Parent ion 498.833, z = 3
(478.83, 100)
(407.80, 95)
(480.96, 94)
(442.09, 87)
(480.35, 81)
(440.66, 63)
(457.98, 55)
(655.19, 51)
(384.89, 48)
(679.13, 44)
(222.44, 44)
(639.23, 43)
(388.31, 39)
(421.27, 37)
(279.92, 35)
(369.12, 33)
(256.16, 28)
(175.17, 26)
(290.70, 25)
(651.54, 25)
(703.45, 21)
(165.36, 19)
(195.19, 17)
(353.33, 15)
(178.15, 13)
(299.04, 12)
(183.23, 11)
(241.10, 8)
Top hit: unidentified

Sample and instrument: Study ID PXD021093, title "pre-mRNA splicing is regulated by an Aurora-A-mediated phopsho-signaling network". Source organism: Homo sapiens. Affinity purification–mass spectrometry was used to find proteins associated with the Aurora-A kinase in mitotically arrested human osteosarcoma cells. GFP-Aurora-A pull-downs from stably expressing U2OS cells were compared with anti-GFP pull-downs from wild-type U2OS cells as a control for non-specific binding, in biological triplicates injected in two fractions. The sample: strain: U2OS; material: whole cell extract; treatment: paclitaxel (mitotic arrest); dose: 1 µg/ml; time: 18 h; extract: anti-GFP affinity purification, on-bead digest. Proteolytic enzyme: trypsin. Mass spectrometer: Orbitrap Fusion. Fragment masses are of low resolution, good to about 0.5 m/z.